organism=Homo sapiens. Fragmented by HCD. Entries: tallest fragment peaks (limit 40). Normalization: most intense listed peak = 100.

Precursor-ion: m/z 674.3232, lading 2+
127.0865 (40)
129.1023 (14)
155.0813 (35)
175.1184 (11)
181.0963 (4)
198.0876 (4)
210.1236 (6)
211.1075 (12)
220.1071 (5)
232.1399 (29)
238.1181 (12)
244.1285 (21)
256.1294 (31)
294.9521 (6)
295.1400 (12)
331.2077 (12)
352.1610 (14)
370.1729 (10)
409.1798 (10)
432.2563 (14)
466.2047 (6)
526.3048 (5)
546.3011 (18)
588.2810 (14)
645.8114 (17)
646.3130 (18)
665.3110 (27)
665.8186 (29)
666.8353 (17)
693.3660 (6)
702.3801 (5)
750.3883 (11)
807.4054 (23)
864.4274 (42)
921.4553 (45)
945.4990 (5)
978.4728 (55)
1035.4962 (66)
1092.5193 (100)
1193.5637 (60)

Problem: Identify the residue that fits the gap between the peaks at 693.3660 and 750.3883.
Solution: The peaks are 57.0223 apart, matching glycine (G) with residue mass 57.0215.

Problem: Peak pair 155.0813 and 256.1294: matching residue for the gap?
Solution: The step is 101.0481; threonine (T) has residue mass 101.0477 and matches it.

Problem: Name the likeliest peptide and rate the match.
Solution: GPTGGGGGGGFNTVGR, 99%

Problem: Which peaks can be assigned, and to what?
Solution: 175.1184 is y1; 232.1399 is y2; 331.2077 is y3; 432.2563 is y4; 546.3011 is y5; 693.3660 is y6; 750.3883 is y7; 807.4054 is y8; 864.4274 is y9; 921.4553 is y10; 978.4728 is y11; 1035.4962 is y12; 1092.5193 is y13; 1193.5637 is y14; 645.8114 is y15++; 155.0813 is b2; 256.1294 is b3; 370.1729 is b5; 588.2810 is y14-H2O++; 238.1181 is b3-H2O; 295.1400 is b4-H2O; 352.1610 is b5-H2O; 409.1798 is b6-H2O; 466.2047 is b7-H2O; 127.0865 is a2; 665.3110 is precursor-H2O++; 646.3130 is y15++ iso1; 665.8186 is precursor-H2O++ iso1

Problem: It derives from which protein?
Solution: Ubiquitin carboxyl-terminal hydrolase 38 (USP38, Q8NB14), residues 1024 to 1039.

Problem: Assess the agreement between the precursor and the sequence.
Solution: The computed m/z is 674.3236; the error is therefore -0.7 ppm.

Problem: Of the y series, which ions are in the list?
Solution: y1, y2, y3, y4, y5, y6, y7, y8, y9, y10, y11, y12, y13, y14 and y15.